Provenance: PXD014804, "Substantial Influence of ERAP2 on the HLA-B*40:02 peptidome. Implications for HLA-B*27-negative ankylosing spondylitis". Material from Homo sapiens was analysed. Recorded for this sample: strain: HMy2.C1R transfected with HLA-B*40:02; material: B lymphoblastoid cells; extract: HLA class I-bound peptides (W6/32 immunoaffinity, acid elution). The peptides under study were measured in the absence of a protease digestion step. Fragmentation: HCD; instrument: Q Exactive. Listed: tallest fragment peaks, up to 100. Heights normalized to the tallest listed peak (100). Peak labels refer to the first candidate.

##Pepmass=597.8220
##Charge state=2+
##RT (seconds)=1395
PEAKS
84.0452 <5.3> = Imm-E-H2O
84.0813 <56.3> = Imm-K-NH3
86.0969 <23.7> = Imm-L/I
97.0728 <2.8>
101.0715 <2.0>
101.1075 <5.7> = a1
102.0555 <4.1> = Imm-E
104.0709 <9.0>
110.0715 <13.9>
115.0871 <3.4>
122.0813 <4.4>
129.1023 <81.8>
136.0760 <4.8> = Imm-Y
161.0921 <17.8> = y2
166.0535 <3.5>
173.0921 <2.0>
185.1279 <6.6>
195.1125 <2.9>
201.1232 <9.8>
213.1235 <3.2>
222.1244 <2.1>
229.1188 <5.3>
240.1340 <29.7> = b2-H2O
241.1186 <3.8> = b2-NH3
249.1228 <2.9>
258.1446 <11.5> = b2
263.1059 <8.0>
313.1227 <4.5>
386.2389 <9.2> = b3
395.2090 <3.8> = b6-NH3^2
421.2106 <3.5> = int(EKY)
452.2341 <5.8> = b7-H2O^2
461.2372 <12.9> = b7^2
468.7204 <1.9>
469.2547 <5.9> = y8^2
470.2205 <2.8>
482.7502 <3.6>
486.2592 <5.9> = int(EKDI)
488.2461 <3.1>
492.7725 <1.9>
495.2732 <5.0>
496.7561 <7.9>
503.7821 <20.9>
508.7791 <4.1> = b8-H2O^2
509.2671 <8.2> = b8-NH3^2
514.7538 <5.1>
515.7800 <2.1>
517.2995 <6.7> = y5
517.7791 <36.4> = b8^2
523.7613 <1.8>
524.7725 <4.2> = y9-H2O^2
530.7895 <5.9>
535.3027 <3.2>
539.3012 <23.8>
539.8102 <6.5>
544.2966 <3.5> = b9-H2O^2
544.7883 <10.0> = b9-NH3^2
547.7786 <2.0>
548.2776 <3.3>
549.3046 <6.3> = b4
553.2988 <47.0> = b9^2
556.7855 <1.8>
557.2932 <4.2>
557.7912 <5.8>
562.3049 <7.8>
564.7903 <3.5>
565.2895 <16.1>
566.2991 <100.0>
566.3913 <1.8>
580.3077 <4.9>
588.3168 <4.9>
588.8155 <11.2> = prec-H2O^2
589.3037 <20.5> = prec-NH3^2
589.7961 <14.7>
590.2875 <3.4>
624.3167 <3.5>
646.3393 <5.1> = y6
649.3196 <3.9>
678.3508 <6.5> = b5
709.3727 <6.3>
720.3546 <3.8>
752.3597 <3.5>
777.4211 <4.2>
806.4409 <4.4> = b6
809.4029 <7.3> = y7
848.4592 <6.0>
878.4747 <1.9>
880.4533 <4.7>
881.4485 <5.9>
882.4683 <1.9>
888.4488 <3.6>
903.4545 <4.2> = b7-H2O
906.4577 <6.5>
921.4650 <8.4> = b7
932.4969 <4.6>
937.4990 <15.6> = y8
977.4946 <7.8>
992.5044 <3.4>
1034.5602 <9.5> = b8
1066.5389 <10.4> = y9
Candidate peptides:
1. KEKYEKDIAA | 0.99
Formula: C53H87N13O18; Error: +0.2 ppm; Backbone bonds with an ion: 9 of 9; Precursor neutral mass: 1193.629 Da; Order taken from the database: none